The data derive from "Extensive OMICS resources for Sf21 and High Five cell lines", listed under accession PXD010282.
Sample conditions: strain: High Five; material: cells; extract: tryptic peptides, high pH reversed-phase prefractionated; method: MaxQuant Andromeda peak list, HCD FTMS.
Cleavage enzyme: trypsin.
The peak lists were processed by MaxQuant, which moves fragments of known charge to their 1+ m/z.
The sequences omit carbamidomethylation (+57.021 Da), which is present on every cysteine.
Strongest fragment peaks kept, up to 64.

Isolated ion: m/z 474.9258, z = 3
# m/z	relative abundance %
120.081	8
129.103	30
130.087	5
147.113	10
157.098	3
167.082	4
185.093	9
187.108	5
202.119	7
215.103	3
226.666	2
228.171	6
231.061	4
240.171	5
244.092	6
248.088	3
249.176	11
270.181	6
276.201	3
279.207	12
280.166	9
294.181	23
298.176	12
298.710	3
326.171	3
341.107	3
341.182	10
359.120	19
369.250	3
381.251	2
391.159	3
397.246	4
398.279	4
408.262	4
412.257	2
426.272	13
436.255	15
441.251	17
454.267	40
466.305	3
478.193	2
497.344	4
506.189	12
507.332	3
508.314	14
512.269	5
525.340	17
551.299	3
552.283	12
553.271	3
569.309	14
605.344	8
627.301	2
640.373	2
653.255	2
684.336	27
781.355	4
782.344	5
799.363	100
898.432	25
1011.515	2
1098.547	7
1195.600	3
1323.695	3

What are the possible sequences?
VKPSIVDDQFFK - secure

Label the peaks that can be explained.
120.08 (immonium F), 129.10 (y1-H2O), 130.09 (y1-NH3), 147.11 (y1), 157.10 (int. PS-CO), 167.08 (int. PS-H2O), 185.09 (int. PS), 187.11 (int. VD-CO), 215.10 (int. VD), 228.17 (b2), 231.06 (int. DD), 244.09 (int. DQ), 280.17 (int. PSI-H2O), 294.18 (y2), 298.18 (int. PSI), 359.12 (int. DDQ), 391.16 (int. DQF), 397.25 (int. PSIV), 412.26 (b4), 426.27 (int. KPSI), 441.25 (y3), 497.34 (a5), 506.19 (int. DDQF), 507.33 (b5-H2O), 508.31 (b5-NH3), 512.27 (int. PSIVD), 525.34 (b5), 551.30 (y4-H2O), 552.28 (y4-NH3), 569.31 (y4), 627.30 (int. PSIVDD), 684.34 (y5), 781.36 (y6-H2O), 799.36 (y6), 898.43 (y7), 1011.52 (y8), 1098.55 (y9), 1195.60 (y10), 1323.70 (y11)

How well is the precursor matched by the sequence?
The computed m/z is 474.9258; the error is therefore +0.1 ppm.